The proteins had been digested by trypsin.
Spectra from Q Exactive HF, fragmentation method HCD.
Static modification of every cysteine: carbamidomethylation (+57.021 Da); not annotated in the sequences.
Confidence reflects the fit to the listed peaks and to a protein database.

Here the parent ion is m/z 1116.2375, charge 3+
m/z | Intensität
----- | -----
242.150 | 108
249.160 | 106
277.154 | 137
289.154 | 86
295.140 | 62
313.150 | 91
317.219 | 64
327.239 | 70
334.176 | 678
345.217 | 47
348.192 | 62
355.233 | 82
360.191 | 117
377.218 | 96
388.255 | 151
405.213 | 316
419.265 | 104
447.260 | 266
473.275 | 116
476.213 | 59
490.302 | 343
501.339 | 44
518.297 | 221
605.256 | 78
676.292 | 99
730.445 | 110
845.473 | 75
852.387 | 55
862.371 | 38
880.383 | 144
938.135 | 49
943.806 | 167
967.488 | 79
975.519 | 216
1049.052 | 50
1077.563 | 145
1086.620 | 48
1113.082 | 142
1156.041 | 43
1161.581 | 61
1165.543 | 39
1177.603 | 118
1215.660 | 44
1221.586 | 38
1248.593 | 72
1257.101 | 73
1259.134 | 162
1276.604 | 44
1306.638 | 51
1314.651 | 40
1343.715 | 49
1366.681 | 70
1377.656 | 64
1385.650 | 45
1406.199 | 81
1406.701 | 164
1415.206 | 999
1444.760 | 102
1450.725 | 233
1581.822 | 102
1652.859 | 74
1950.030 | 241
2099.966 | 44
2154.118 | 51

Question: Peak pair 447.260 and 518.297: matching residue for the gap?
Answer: Difference 71.037, in line with alanine (A) (residue mass 71.037).

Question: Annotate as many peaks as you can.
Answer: y26++ = 1415.206, b3 = 334.176, a5 = 490.302, b4 = 447.260, y18 = 1950.030, y27++ = 1450.725, b5 = 518.297, y18++ = 975.519, y26-NH3++ = 1406.701, y23++ = 1259.134, y4 = 388.255, y20++ = 1077.563, y21++ = 1113.082, internal-IY = 277.154, y22++ = 1177.603, y7 = 730.445, internal-QI = 242.150, internal-IY-CO = 249.160, a4 = 419.265, y14 = 1581.822, y13 = 1444.760, internal-PSQYEA = 676.292, internal-PSQ = 313.150, internal-IAVA = 355.233, y26-H2O++ = 1406.199, internal-PSQYE = 605.256, y8 = 845.473, y15 = 1652.859, y25++ = 1366.681, y3 = 317.219, internal-YLA = 348.192, internal-PSQ-H2O = 295.140, internal-PSQY = 476.213, y20 = 2154.118, y19++ = 1049.052, y12 = 1343.715, y10 = 1086.620, y11 = 1215.660, y5 = 501.339, y24-NH3++ = 1314.651

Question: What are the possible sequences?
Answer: GIYLAPSQYEAGFPSLAHTQEQIDQTIAVAK [almost certain]

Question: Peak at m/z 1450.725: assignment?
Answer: Ion y27++ is the peak at m/z 1450.725: the last 27 residues (APSQYEAGFPSLAHTQEQIDQTIAVAK), charge 2+.

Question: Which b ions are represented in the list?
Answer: b3, b4 and b5.

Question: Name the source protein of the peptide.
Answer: Glutamate-1-semialdehyde 2,1-aminomutase (hemL, Q55665), residues 397 to 427.

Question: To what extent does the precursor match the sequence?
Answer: Calc. m/z 1116.2367, error +0.8 ppm.